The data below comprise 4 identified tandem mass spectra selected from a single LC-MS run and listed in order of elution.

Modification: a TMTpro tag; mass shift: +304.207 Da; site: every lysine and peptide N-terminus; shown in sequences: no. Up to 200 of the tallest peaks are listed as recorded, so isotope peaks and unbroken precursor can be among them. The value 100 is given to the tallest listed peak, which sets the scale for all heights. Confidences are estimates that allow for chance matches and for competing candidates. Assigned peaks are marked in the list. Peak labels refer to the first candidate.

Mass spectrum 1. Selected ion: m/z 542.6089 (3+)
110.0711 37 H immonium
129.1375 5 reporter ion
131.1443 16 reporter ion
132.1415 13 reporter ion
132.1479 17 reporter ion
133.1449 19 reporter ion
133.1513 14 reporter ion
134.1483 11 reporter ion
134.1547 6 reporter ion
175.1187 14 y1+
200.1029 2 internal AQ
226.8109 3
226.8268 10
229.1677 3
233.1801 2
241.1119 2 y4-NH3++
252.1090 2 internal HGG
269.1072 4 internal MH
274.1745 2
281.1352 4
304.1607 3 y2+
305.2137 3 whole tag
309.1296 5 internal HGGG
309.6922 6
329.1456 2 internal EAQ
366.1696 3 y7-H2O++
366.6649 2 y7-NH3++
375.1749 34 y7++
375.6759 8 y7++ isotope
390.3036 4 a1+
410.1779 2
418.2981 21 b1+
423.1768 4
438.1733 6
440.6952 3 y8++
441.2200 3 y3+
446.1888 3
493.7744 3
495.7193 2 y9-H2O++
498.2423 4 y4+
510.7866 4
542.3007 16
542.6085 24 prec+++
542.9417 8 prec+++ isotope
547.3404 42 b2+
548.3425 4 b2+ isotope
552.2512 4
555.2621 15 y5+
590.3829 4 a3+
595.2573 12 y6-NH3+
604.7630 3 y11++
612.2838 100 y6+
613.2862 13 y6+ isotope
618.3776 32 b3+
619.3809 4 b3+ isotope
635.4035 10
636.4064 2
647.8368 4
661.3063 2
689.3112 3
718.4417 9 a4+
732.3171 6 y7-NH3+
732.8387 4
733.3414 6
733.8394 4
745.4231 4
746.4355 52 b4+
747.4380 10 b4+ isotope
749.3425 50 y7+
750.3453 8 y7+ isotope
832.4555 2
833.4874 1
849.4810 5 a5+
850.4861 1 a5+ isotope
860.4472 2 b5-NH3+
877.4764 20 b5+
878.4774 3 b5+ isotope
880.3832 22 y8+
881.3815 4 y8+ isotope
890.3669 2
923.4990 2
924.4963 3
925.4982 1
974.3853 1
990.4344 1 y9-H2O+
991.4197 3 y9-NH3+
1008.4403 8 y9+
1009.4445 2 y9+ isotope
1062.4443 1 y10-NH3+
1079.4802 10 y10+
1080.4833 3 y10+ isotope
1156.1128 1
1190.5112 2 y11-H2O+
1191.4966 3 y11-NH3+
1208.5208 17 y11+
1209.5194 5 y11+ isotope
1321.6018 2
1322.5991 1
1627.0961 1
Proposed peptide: IEAQMHGGGHER 0.99
Mass error: -1.0 ppm
Share of listed intensity explained: 86%
Bonds covered: 11 of 11
Order not fixed by the main ion series: none

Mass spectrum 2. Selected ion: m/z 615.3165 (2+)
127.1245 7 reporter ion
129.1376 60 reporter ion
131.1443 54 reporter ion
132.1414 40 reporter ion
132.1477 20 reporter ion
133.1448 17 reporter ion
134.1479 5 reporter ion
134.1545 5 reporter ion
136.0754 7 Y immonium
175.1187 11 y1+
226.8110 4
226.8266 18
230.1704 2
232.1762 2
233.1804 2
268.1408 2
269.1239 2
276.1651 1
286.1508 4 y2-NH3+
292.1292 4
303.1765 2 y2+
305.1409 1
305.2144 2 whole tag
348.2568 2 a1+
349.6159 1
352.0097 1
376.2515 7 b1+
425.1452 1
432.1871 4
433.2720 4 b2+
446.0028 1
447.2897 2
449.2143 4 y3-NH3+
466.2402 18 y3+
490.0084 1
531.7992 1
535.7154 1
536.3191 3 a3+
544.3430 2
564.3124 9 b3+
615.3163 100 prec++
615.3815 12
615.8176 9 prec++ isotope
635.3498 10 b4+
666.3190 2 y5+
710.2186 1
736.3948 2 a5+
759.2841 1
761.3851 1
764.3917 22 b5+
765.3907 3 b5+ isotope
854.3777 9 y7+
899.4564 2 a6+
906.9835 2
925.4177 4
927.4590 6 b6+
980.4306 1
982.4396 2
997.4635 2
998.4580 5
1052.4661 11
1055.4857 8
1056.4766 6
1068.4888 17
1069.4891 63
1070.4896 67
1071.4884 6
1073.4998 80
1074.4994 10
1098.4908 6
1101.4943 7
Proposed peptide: AGMAEYQR 0.99
Mass error: -0.9 ppm
Share of listed intensity explained: 55%
Bonds covered: 7 of 7
Order not fixed by the main ion series: none

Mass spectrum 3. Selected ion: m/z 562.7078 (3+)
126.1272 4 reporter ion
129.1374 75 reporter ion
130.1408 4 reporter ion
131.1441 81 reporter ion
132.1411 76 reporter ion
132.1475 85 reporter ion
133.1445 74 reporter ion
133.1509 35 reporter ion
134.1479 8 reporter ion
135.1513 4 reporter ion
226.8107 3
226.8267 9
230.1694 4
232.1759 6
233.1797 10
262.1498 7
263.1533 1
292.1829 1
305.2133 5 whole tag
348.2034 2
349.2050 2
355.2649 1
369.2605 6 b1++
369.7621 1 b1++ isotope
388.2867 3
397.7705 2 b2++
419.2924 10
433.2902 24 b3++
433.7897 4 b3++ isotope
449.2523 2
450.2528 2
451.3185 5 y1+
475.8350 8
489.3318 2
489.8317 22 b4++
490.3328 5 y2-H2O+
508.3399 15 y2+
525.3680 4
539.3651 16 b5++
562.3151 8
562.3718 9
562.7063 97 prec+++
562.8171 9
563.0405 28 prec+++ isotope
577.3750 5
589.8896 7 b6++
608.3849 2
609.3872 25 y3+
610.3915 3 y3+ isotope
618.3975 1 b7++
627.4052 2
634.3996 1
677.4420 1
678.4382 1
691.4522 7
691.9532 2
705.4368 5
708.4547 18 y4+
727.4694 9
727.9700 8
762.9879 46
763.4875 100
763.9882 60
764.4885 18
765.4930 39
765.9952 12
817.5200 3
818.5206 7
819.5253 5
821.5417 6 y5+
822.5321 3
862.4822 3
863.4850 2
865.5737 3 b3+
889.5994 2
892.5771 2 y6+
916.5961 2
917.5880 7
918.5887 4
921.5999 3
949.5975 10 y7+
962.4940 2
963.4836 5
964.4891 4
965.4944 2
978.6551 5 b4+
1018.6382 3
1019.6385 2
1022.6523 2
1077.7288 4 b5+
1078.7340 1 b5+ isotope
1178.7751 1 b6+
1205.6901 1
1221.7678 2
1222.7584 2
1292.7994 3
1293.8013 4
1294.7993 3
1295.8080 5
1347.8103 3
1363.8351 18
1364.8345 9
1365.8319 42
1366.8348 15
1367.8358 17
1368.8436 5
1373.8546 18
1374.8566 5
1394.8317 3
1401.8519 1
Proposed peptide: KGAIVTGK 0.99
Mass error: -0.3 ppm
Share of listed intensity explained: 55%
Bonds covered: 7 of 7
Order not fixed by the main ion series: none

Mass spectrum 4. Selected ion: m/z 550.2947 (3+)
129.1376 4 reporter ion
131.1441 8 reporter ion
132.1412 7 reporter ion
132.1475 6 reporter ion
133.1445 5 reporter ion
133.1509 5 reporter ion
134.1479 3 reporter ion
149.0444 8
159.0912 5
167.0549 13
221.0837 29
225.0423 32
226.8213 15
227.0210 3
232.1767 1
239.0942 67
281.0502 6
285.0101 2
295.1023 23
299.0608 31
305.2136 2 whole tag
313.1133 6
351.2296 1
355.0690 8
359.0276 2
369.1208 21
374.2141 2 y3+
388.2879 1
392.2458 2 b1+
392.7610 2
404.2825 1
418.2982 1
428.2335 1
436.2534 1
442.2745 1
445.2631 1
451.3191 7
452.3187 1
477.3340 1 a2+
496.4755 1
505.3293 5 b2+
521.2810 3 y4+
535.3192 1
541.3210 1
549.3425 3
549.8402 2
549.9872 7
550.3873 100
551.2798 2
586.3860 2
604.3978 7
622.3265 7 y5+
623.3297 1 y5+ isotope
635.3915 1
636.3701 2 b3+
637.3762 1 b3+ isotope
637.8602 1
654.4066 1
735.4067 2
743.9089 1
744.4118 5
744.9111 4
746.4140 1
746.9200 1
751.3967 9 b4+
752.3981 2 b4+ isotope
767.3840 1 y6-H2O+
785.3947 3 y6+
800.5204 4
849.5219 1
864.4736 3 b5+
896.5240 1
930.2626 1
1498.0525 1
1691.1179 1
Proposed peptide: SLMDLYTFAQR 0.90
Mass error: +0.5 ppm
Share of listed intensity explained: 16%
Bonds covered: 8 of 10
Order not fixed by the main ion series: A9-R11

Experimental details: Enzymatic digestion was performed using trypsin. Measurements were performed with Orbitrap Fusion Lumos as the instrument.